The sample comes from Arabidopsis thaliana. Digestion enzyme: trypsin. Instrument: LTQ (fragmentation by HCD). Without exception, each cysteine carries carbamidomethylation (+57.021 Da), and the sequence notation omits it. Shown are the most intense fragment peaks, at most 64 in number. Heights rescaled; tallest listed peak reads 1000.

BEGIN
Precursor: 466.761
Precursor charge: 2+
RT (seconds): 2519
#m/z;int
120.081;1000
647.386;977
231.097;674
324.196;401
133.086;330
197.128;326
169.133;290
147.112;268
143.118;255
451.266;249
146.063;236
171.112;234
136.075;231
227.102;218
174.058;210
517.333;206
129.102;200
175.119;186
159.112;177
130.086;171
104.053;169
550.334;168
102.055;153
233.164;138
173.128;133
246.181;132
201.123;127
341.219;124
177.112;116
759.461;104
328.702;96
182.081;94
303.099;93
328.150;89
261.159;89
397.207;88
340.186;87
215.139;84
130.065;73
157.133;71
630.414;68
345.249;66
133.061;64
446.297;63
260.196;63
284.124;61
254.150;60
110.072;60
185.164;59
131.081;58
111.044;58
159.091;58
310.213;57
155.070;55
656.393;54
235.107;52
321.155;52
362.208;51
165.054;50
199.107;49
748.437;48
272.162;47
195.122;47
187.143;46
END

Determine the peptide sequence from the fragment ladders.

Given a precursor m/z of 466.761 and a charge of 2+, the neutral mass equals 931.507 Da.

Reading from the C-terminal end, the y series starts at water plus a proton (19.018):
y1 147.112: +128.094 = K
y2 246.181: +99.069 = V
y3 345.249: +99.068 = V
y4 446.297: +101.048 = T
y5 517.333: +71.036 = A
y6 630.414: +113.081 = L/I
y7 759.461: +129.047 = E
MH+ - last y ion: 173.05 = M with the terminal +42.01

The b ladder begins at 1.007 (a proton) and is read from the N-terminus:
b1 174.058: +173.051 = M with the terminal +42.01
b2 303.099: +129.041 = E

The sequence assigned to this spectrum is [+42.0106]-MEIATVVK, and its computed mass is 931.505 Da. The steps do not tell L from I, so the letters chosen there are not shown by the ladders.

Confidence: near certain
Marked peaks: {"Imm-E": 102.055, "Imm-M": 104.053, "y1-18": 129.102, "y1-17": 130.086, "a1": 146.063, "y1": 147.112, "b1": 174.058, "y4-17^2+": 215.139, "y2": 246.181, "b2": 303.099, "y3": 345.249, "y4": 446.297, "y5": 517.333, "y6": 630.414, "y7": 759.461}